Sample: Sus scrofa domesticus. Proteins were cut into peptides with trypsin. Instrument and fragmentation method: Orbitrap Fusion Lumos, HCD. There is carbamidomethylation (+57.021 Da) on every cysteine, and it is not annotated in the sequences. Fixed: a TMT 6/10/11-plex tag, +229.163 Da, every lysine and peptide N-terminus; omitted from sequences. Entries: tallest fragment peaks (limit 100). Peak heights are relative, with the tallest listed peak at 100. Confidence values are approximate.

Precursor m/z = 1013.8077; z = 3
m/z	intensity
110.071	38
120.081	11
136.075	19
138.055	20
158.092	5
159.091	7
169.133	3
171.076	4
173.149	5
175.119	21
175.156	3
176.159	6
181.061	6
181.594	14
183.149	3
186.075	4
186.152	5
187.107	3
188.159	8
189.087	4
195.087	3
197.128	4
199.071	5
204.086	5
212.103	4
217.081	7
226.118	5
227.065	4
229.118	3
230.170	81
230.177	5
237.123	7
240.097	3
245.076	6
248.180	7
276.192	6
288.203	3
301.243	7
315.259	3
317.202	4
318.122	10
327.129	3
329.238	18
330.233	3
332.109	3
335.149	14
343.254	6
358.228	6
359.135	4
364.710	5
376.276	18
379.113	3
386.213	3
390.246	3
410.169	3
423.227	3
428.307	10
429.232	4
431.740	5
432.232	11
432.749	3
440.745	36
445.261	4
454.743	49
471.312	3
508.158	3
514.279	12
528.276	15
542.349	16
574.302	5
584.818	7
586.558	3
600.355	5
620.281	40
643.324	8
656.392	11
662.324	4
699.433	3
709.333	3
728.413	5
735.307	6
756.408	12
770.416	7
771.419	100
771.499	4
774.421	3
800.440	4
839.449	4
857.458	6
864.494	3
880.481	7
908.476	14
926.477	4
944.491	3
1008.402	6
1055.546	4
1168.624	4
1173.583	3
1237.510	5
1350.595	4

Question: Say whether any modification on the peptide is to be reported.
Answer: Negative.

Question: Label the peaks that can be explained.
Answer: {"175.12": "y1 +R", "335.15": "y2 +C", "620.28": "y5 +GVE", "735.31": "y6 +D", "1008.40": "y9 +SGE", "1237.51": "y11 +TQ", "1350.60": "y12 +I", "329.24": "b1 +V", "428.31": "b2 +V", "542.35": "b3 +N", "656.39": "b4 +N", "771.42": "b5 +D", "908.48": "b6 +H", "454.74": "b6^2", "1055.55": "b7 +F", "528.28": "b7^2", "1168.62": "b8 +L", "584.82": "b8^2", "158.09": "y1-17", "318.12": "y2-17", "301.24": "a1", "880.48": "a6", "217.08": "internal ED-28", "227.07": "internal ED-18", "229.12": "internal DI", "245.08": "internal ED", "359.14": "internal WGD", "110.07": "H immonium", "120.08": "F immonium", "136.08": "Y immonium", "159.09": "W immonium", "230.17": "cleaved tag"}

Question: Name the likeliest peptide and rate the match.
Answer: VVNNDHFLYWGDITQSGEDGVECR
Confidence: 0.99

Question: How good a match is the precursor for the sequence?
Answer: Taking 1013.8083 as the calculated m/z, the error equals -0.6 ppm.

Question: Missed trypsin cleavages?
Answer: There are none.

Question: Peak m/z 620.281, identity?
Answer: The peak at m/z 620.281 is the ion y5, which here means the last 5 residues (GVECR), charge 1+.